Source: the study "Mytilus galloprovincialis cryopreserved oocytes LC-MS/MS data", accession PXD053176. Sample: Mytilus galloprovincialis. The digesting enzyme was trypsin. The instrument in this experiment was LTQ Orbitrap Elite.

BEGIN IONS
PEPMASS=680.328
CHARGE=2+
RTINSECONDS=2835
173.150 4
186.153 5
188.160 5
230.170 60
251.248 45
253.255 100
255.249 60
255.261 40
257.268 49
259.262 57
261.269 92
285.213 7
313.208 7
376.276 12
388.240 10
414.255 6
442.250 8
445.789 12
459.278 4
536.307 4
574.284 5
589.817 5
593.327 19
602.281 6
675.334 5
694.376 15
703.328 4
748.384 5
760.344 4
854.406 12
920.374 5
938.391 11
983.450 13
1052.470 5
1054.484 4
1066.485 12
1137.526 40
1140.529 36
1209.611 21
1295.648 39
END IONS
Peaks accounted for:
230.170: tag ion
376.276: y1
442.250: b2-CH4SO
536.307: y2
593.327: y3
602.281: b3-CH4SO
694.376: y4
703.328: b4-CH4SO
854.406: y5
983.450: y6
Call: [TMT6plex]-M[Oxidation]EC[Carbamidomethyl]TGC[Carbamidomethyl]K[TMT6plex] [very likely]
Molecular formula: C48[13C]8H96N12[15N]2O18S3 | Intensity explained: 18% | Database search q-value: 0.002